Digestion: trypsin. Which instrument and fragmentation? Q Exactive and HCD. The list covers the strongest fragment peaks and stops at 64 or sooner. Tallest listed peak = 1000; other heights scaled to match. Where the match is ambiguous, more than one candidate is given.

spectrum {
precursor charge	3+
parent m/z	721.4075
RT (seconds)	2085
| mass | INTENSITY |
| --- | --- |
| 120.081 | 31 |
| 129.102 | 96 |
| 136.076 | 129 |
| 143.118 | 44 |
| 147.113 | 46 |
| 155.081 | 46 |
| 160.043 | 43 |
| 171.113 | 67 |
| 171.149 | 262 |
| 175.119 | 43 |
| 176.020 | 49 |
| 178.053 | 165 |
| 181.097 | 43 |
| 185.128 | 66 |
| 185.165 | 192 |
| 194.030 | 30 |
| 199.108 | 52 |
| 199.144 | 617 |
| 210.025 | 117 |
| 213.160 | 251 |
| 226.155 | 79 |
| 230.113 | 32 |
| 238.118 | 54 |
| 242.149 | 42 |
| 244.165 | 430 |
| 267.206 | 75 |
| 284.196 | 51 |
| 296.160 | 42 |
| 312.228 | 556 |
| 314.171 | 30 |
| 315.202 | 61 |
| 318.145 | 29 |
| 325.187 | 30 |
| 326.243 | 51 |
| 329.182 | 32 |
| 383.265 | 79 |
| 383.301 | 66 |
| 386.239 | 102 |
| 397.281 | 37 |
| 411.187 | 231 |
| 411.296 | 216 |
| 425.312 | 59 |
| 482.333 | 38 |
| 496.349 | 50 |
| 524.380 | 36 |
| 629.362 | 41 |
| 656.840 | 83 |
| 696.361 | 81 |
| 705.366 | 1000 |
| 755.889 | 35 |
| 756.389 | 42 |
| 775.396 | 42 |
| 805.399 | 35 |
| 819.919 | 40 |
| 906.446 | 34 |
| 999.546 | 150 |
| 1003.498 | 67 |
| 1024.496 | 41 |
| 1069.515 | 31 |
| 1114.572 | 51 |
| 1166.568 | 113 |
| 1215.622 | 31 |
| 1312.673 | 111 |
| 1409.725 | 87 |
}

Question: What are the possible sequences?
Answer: VVIVIAGTPPTN(deam)GEAIKDAAPK [confident, 99%]

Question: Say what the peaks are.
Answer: 147.113 (y1), 244.165 (y2), 315.202 (y3), 386.239 (y4), 629.362 (y6), 999.546 (y10), 1114.572 (y11), 1215.622 (y12), 1312.673 (y13), 656.840 (y13^2), 1409.725 (y14), 705.366 (y14^2), 755.889 (y15^2), 819.919 (y17^2), 199.144 (b2), 312.228 (b3), 411.296 (b4), 524.380 (b5), 129.102 (y1-H2O), 226.155 (y2-H2O), 696.361 (y14-H2O^2), 775.396 (y16-H2O^2), 171.149 (a2), 383.301 (a4), 171.113 (internal TP-CO), 181.097 (internal TP-H2O), 185.128 (internal IA), 185.165 (internal VI-CO), 199.108 (internal TP), 213.160 (internal VI), 230.113 (internal AGT), 242.149 (internal IAG), 284.196 (internal VIA), 296.160 (internal TPP), 314.171 (internal EAI), 326.243 (internal IVI), 397.281 (internal IVIA), 411.187 (internal PPTN(deam)), 425.312 (internal VIVI), 756.389 (y15^2 isotope)

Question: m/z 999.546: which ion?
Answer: The peak at m/z 999.546 is y10: the last 10 residues (GEAIKDAAPK), charge 1+.

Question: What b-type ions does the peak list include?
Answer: b2, b3, b4 and b5.